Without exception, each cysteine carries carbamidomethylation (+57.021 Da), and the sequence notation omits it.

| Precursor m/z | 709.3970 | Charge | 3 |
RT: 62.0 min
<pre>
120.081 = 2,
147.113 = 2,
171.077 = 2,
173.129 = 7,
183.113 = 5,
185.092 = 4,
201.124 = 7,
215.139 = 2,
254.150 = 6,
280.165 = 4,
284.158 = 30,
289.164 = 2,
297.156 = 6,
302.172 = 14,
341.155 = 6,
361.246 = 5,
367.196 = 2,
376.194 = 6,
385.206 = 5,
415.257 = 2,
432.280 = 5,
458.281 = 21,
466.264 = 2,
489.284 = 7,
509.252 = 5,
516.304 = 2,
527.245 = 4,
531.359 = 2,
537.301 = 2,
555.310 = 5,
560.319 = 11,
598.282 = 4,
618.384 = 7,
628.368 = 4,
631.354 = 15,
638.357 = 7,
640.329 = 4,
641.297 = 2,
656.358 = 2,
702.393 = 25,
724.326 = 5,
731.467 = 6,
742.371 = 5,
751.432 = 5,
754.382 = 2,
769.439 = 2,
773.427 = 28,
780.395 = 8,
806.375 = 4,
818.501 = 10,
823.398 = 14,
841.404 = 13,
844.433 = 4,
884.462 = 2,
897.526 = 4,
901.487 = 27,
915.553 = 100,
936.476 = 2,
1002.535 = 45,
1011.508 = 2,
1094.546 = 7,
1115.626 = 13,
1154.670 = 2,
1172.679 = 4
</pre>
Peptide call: VTNPADGSVIGTVPSLSVATIK
ID confidence: 0.99
Modified residues: none
Molecular formula: C93H160N24O32
Theoretical neutral mass: 2125.1630 Da
Error: +2.9 ppm
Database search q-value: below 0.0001
Organism: Brucella abortus
Order not fixed by the main ion series: V1-T2, N3-D6, G7-V9, T12-V13, T20-I21
Peak labels: 147.11 y(1); 361.25 y(3); 432.28 y(4); 531.36 y(5); 618.38 y(6); 731.47 y(7); 818.50 y(8); 915.55 y(9); 458.28 y(9)(2+); 1172.68 y(12); 201.12 b(2); 598.28 b(6); 841.40 b(9); 1011.51 b(11); 415.26 y(4)-NH3; 1154.67 y(12)-H2O; 183.11 b(2)-H2O; 297.16 b(3)-H2O; 724.33 b(8)-H2O; 823.40 b(9)-H2O; 936.48 b(10)-H2O; 1094.55 b(12)-H2O; 173.13 a(2); 185.09 internal-PS; 215.14 internal-TI; 385.21 internal-TVPS; 527.25 internal-PADGSV

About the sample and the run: Sample: Brucella abortus. Digested with trypsin. Instrument = Q Exactive.